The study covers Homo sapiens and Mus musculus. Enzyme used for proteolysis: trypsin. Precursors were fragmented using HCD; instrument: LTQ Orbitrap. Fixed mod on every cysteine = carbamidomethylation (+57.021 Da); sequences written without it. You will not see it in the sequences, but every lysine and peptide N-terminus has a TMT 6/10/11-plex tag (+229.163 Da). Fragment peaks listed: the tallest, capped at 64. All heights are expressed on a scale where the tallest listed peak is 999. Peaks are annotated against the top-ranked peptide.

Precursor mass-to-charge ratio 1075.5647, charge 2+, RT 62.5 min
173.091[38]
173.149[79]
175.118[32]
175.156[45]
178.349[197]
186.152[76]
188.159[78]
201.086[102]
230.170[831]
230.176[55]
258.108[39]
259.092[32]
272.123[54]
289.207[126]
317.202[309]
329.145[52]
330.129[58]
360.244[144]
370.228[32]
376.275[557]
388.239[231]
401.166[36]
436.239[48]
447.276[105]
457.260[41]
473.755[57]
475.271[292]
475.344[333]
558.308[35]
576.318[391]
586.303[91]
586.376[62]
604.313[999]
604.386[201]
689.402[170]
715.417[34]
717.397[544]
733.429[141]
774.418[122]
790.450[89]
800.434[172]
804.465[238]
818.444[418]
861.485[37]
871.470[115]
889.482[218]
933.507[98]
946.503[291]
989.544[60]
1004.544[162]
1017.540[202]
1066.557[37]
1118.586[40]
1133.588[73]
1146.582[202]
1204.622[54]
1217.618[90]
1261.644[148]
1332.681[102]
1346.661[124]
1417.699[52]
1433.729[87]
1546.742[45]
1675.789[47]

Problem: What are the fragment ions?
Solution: 376.275 is y1 +K, 475.344 is y2 +V, 604.386 is y3 +E, 733.429 is y4 +E, 804.465 is y5 +A, 933.507 is y6 +E, 1004.544 is y7 +A, 1133.588 is y8 +E, 1204.622 is y9 +A, 1261.644 is y10 +G, 1332.681 is y11 +A, 1433.729 is y12 +T, 317.202 is b1 +S, 388.239 is b2 +A, 475.271 is b3 +S, 604.313 is b4 +E, 717.397 is b5 +L, 818.444 is b6 +T, 889.482 is b7 +A, 946.503 is b8 +G, 1017.540 is b9 +A, 1146.582 is b10 +E, 1217.618 is b11 +A, 1346.661 is b12 +E, 1417.699 is b13 +A, 1546.742 is b14 +E, 1675.789 is b15 +E, 586.376 is y3-H2O, 715.417 is y4-H2O, 370.228 is b2-H2O, 457.260 is b3-H2O, 586.303 is b4-H2O, 800.434 is b6-H2O, 871.470 is b7-H2O, 289.207 is a1, 360.244 is a2, 447.276 is a3, 576.318 is a4, 689.402 is a5, 790.450 is a6, 861.485 is a7, 989.544 is a9, 1118.586 is a10, 1066.557 is prec-H2O²⁺, 173.091 is internal TA, 201.086 is internal AE, 258.108 is internal GAE, 259.092 is internal EE, 272.123 is internal AEA, 329.145 is internal AGAE, 330.129 is internal EAE, 401.166 is internal AEAE, 230.170 is whole tag

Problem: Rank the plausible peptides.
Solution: SASELTAGAEAEAEEVK
ID confidence: 99%